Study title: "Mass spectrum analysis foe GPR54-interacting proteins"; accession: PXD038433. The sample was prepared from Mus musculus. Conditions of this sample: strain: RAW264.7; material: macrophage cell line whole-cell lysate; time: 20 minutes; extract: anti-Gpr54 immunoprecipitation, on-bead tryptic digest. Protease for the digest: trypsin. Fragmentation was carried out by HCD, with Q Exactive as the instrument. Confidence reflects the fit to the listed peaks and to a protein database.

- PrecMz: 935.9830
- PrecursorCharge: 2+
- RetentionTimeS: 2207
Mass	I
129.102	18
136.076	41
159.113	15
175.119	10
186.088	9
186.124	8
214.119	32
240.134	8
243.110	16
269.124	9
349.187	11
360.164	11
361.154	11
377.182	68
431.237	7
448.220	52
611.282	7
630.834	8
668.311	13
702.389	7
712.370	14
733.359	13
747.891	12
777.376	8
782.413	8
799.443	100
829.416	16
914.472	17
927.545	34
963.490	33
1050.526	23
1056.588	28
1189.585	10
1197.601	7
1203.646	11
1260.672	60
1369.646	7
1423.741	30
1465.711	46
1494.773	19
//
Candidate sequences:
1. [+43.0058]-GIYAYGFEKPSAIQQR [strong, 90%]
Formula: C85H127N23O25 | Mass error: +7.5 ppm | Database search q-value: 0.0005 | Residues whose order the peaks leave open: G1-I2, S11-I13
Peaks accounted for: 175.12 [y(1)+ +R], 431.24 [y(3)+ +QQ], 702.39 [y(6)+ +SAI], 799.44 [y(7)+ +P], 927.55 [y(8)+ +K], 1056.59 [y(9)+ +E], 1203.65 [y(10)+ +F], 1260.67 [y(11)+ +G], 630.83 [y(11)++], 1423.74 [y(12)+ +Y], 712.37 [y(12)++], 1494.77 [y(13)+ +A], 747.89 [y(13)++], 829.42 [y(14)++ +Y], 214.12 [b(2)+ +[+43.0058]-GI], 377.18 [b(3)+ +Y], 448.22 [b(4)+ +A], 611.28 [b(5)+ +Y], 668.31 [b(6)+ +G], 782.41 [y(7)-NH3+], 186.12 [a(2)+], 349.19 [a(3)+], 136.08 [imm(Y)]